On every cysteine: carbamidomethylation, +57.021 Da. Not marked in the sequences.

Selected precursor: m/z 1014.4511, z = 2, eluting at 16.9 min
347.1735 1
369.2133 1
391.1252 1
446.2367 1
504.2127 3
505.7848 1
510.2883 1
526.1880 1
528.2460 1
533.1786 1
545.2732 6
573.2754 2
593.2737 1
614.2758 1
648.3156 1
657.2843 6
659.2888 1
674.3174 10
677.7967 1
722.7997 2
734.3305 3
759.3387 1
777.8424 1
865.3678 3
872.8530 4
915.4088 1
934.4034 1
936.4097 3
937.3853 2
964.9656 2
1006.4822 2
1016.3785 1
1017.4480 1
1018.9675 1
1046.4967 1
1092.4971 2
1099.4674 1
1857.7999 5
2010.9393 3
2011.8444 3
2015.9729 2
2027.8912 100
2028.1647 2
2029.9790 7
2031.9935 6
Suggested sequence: GILNM[+15.9949]EPSAYAMCQAEAR
Est. probability: 99%
Modified residues: oxidation on M5 | Calculated mass: 2026.8911 Da | Mass error: -1.7 ppm | Backbone bonds with an ion: 9 of 17 | From protein: ATP-dependent Clp protease ATP-binding subunit ClpX (clpX, B2UQZ1) | Protein's organism: Akkermansia muciniphila
Fragment ions:
347.1735 1 ?
369.2133 1 ?
391.1252 1 ?
446.2367 1 y4
504.2127 3 int LNM[+15.9949]E
505.7848 1 ?
510.2883 1 ?
526.1880 1 ?
528.2460 1 b5-NH3
533.1786 1 ?
545.2732 6 b5
573.2754 2 ?
593.2737 1 ?
614.2758 1 ?
648.3156 1 ?
657.2843 6 b6-NH3
659.2888 1 ?
674.3174 10 b6
677.7967 1 y12++
722.7997 2 ?
734.3305 3 y6
759.3387 1 ?
777.8424 1 ?
865.3678 3 y7
872.8530 4 y15++
915.4088 1 ?
934.4034 1 ?
936.4097 3 y8
937.3853 2 ?
964.9656 2 ?
1006.4822 2 ?
1016.3785 1 ?
1017.4480 1 ?
1018.9675 1 ?
1046.4967 1 ?
1092.4971 2 b10
1099.4674 1 y9
1857.7999 5 y16
2010.9393 3 ?
2011.8444 3 ?
2015.9729 2 ?
2027.8912 100 precursor
2028.1647 2 ?
2029.9790 7 ?
2031.9935 6 ?

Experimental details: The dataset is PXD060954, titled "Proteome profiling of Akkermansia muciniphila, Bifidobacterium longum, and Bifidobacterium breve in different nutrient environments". The sample was obtained from Akkermansia muciniphila ATCC BAA-835. Sample details: strain: ATCC BAA-835; treatment: monoculture; medium: BHI base medium; material: cell pellet; time: 24 h. Proteins were subjected to digestion with trypsin. Mass spectrometer used: timsTOF Pro.